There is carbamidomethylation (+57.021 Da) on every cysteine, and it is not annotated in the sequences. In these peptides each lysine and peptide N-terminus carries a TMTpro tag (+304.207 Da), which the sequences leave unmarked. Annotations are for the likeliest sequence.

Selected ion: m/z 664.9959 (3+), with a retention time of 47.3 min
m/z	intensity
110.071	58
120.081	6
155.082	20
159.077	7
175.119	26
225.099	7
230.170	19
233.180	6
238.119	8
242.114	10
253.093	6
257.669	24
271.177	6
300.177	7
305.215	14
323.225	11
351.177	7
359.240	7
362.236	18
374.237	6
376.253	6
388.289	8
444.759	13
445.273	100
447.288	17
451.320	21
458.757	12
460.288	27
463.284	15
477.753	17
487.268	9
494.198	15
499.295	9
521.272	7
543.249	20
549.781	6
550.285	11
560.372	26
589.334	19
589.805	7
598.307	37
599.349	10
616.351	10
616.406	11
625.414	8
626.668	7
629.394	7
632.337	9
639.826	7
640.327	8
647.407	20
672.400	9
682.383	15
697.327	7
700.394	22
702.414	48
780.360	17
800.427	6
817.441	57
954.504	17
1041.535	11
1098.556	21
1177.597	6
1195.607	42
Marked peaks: b2-H3PO4 (445.273); immonium H (110.071); y7 (817.441); y6 (702.414); y11 (1195.607); y11++ (598.307); y4 (460.288); y1 (175.119); b5-H3PO4 (700.394); y10 (1098.556); int. PG (155.082); b2 (543.249); y5 (589.334); b1 (362.236); y8 (954.504); y8++ (477.753); b5-H2O (780.360); int. PGSHD (494.198); tag ion (305.215); y9 (1041.535); int. PGS (242.114); b4-H3PO4 (599.349); parent-H3PO4+++ (632.337); y12-H2O++ iso1 (640.327); y3 (359.240); y9++ (521.272); y12-H2O++ (639.826); b4 (697.327); int. GT (159.077); int. SH (225.099); int. HD (253.093); y10++ (549.781); y11-H2O (1177.597); y2-NH3 (271.177)
Candidate: GT[Phospho]PGTPGSHDLETALR
Posterior probability: 0.99
Chemical formula: C75[13C]7H135N22[15N]2O31P | Error: +1.0 ppm | Bonds covered: 13 of 15 | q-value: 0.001 | Protein match: Trafficking kinesin-binding protein 1 (TRAK1, Q9UPV9) | Termini: one end was not made by the enzyme

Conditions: Species: Homo sapiens. Sample conditions: strain: HEC-50B; material: cells; time: 12 days culture; extract: phosphopeptides (Fe-NTA enrichment); mixed conditions: wild type and MAPK14 knockout, 2D monolayer and 3D spheroid; fraction: 1. Proteolysis was carried out with trypsin. The fragmentation method was HCD, and the measurements were made on Orbitrap Exploris 480.